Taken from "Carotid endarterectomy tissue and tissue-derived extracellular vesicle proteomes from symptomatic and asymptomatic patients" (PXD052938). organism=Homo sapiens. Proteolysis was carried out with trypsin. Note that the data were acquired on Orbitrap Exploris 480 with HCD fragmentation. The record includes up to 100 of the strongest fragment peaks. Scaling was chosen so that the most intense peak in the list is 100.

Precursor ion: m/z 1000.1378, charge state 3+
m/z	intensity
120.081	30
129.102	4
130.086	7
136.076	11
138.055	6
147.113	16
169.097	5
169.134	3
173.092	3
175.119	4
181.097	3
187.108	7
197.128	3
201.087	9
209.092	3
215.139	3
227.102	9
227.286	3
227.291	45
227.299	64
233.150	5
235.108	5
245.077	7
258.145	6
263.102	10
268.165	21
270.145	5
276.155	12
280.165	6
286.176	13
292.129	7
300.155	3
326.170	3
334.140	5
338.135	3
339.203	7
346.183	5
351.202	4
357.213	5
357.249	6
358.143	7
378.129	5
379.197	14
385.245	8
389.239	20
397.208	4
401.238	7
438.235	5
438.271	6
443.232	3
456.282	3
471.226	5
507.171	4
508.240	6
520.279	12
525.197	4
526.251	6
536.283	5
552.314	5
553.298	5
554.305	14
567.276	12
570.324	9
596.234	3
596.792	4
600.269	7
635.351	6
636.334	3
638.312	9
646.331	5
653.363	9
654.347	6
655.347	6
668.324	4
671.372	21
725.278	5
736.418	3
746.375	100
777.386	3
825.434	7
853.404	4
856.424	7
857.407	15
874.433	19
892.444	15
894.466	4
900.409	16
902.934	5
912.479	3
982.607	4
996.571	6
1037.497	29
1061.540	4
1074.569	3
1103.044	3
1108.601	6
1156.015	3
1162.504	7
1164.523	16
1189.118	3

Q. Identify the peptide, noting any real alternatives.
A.
1. VSVVANTPSGPVEAFDFDEYQPEMLEK, firm, 99%

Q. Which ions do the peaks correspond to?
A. F immonium at 120.081; y1-H2O at 129.102; y1-NH3 at 130.086; Y immonium at 136.076; y1 at 147.113; b2-H2O at 169.097; internal-PV-CO at 169.134; internal-EA-CO at 173.092; b2 at 187.108; internal-PV at 197.128; internal-EA at 201.087; internal-PE-H2O at 209.092; internal-PE at 227.102; internal-FD-CO at 235.108; internal-DE at 245.077; y2-H2O at 258.145; internal-FD at 263.102; b3-H2O at 268.165; y2 at 276.155; b3 at 286.176; internal-YQ at 292.129; internal-VEA at 300.155; internal-PVE at 326.170; internal-AFD at 334.140; internal-SVVA at 357.213; a4 at 357.249; internal-PEM at 358.143; internal-DFD at 378.129; b4 at 385.245; y3 at 389.239; internal-PVEA at 397.208; internal-PSGPV at 438.235; b5-H2O at 438.271; b5 at 456.282; internal-PEML at 471.226; internal-DFDE at 507.171; y4 at 520.279; internal-FDFD at 525.197; b6-H2O at 552.314; b6-NH3 at 553.298; internal-PSGPVE at 567.276; b6 at 570.324; internal-PEMLE at 600.269; b7-H2O at 653.363; b7-NH3 at 654.347; b7 at 671.372; y6 at 746.375; y7-H2O at 856.424; y7-NH3 at 857.407; y7 at 874.433; b10-H2O at 894.466; b10 at 912.479; y8 at 1037.497; b12 at 1108.601; y20-NH3²⁺ at 1156.015; y20²⁺ at 1164.523

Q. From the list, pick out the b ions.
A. b2, b3, b4, b5, b6, b7, b10 and b12.

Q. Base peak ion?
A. At m/z 746.375: y6, corresponding to the last 6 residues (PEMLEK), charge 1+.

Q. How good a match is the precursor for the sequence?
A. The computed m/z is 1000.1391; the error is therefore -1.3 ppm.

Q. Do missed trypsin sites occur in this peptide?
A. None.